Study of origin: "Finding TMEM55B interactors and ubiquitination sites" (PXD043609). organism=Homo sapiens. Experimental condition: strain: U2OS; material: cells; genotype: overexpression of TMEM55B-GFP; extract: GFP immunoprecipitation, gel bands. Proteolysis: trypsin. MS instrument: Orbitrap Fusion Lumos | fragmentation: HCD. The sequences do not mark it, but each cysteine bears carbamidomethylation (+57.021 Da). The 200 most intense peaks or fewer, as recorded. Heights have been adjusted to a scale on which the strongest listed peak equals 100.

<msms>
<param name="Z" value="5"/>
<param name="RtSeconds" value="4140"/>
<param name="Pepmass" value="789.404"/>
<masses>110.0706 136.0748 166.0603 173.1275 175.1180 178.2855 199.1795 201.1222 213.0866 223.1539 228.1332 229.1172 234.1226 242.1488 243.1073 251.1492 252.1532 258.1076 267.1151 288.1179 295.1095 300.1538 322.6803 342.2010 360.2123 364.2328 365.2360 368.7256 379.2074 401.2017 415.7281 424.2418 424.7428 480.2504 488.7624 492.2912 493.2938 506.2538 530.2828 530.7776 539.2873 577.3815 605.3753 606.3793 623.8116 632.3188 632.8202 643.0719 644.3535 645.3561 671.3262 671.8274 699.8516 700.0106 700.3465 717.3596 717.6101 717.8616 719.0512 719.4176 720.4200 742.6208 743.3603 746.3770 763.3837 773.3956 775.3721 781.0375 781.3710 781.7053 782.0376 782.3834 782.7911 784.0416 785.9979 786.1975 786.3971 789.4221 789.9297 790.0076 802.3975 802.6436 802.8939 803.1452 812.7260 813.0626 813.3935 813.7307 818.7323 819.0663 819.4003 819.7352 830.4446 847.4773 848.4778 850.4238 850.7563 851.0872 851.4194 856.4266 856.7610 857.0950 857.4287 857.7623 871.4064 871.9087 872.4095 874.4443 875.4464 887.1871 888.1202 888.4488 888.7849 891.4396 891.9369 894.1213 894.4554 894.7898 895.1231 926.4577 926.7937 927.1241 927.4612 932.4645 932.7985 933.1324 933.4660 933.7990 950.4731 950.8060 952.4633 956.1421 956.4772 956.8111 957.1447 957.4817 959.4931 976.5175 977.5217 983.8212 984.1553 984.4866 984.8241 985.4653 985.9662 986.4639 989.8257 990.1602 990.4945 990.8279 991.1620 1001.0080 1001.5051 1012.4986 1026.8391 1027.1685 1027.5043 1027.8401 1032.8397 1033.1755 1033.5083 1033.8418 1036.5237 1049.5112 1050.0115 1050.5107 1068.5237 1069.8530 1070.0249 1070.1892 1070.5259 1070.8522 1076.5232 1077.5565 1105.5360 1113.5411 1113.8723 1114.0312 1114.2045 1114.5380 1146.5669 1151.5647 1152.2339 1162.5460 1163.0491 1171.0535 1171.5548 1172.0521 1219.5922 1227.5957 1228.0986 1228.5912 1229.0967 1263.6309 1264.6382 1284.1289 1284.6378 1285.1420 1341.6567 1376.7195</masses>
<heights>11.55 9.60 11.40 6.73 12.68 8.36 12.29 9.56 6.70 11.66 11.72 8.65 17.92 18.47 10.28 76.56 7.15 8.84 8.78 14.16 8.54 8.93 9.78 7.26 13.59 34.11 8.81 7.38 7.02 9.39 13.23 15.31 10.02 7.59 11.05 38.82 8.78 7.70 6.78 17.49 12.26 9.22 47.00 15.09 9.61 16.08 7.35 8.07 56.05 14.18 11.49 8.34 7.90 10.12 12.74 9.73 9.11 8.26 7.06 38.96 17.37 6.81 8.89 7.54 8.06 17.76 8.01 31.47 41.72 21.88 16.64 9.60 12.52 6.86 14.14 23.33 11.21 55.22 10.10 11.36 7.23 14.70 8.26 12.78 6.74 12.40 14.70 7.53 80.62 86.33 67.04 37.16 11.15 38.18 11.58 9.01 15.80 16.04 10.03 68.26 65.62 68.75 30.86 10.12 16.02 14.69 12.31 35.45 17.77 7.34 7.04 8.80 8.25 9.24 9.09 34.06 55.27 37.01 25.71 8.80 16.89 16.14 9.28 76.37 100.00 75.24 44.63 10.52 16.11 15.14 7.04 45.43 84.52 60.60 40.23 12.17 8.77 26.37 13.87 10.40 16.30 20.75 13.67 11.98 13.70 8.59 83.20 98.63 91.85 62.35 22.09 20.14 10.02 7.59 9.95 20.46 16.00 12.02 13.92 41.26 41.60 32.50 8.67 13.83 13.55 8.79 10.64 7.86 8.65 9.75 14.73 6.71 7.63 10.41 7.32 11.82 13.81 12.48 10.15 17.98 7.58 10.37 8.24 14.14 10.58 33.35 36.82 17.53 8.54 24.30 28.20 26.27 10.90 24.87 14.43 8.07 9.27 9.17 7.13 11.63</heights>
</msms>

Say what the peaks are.
y1 +R at 175.1180, y5 at 644.3535, y5++ at 322.6803, y6 +E at 773.3956, y7 +T at 874.4443, y8++ +H at 506.2538, y9 +G at 1068.5237, y11++ +LC at 671.3262, y14++ +RED at 871.4064, y16++ +LD at 985.4653, y17++ +K at 1049.5112, y17+++ at 700.0106, y19++ +NE at 1171.0535, y19+++ at 781.0375, y20++ +L at 1227.5957, y20+++ at 818.7323, y21++ +L at 1284.1289, y21+++ at 856.4266, y22+++ +L at 894.1213, y23+++ +D at 932.4645, y24+++ +A at 956.1421, y25+++ +T at 989.8257, y26+++ +E at 1032.8397, y28+++ +NQ at 1113.5411, b2 +LH at 251.1492, b3 +L at 364.2328, b4 +Q at 492.2912, b5 +L at 605.3753, b6 +N at 719.4176, b6++ at 360.2123, b7 +Q at 847.4773, b7++ at 424.2418, b8 +E at 976.5175, b8++ at 488.7624, b9 +T at 1077.5565, b9++ at 539.2873, b11 +AD at 1263.6309, b11++ at 632.3188, b12 +L at 1376.7195, y19-NH3++ at 1162.5460, b7-NH3 at 830.4446, b7-NH3++ at 415.7281, b8-NH3 at 959.4931, b8-NH3++ at 480.2504, b9-NH3++ at 530.7776, b11-NH3++ at 623.8116, a2 at 223.1539, a5 at 577.3815, parent-NH3^5 at 785.9979, int(DL-CO) at 201.1222, int(LN) at 228.1332, int(DL) at 229.1172, int(LQ) at 242.1488, int(NQ) at 243.1073, int(QE) at 258.1076, int(TAD) at 288.1179, int(ADL) at 300.1538, int(DLL) at 342.2010, int(HLQ) at 379.2074, int(TADL) at 401.2017, H immonium at 110.0706, b2 M+1 at 252.1532, b3 M+1 at 365.2360, b7++ M+1 at 424.7428, b4 M+1 at 493.2938, b5 M+1 at 606.3793, b11++ M+1 at 632.8202, y5 M+1 at 645.3561, y11++ M+1 at 671.8274, y17+++ M+1 at 700.3465, b6 M+1 at 720.4200, y19+++ M+1 at 781.3710, y19+++ M+2 at 781.7053, y19+++ M+3 at 782.0376, parent-NH3^5 M+1 at 786.1975, parent-NH3^5 M+2 at 786.3971, y20+++ M+1 at 819.0663, y20+++ M+2 at 819.4003, y20+++ M+3 at 819.7352, b7 M+1 at 848.4778, y21+++ M+1 at 856.7610, y21+++ M+2 at 857.0950, y21+++ M+3 at 857.4287, y14++ M+1 at 871.9087, y14++ M+2 at 872.4095, y7 M+1 at 875.4464, y22+++ M+1 at 894.4554, y22+++ M+2 at 894.7898, y22+++ M+3 at 895.1231, y23+++ M+1 at 932.7985, y23+++ M+2 at 933.1324, y23+++ M+3 at 933.4660, y24+++ M+1 at 956.4772, y24+++ M+2 at 956.8111, y24+++ M+3 at 957.1447, b8 M+1 at 977.5217, y16++ M+1 at 985.9662, y16++ M+2 at 986.4639, y25+++ M+1 at 990.1602, y25+++ M+2 at 990.4945, y25+++ M+3 at 990.8279, y26+++ M+1 at 1033.1755, y26+++ M+2 at 1033.5083, y26+++ M+3 at 1033.8418, y17++ M+1 at 1050.0115, y17++ M+2 at 1050.5107, y28+++ M+1 at 1113.8723, y28+++ M+2 at 1114.2045, y28+++ M+3 at 1114.5380, y19-NH3++ M+1 at 1163.0491, y19++ M+1 at 1171.5548, y19++ M+2 at 1172.0521, y20++ M+1 at 1228.0986, y20++ M+2 at 1228.5912, y20++ M+3 at 1229.0967, b11 M+1 at 1264.6382, y21++ M+1 at 1284.6378, y21++ M+2 at 1285.1420

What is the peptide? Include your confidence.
{"LHLQLNQETADLLLNEKLDREDLCGHTEPCVLR": "99%"}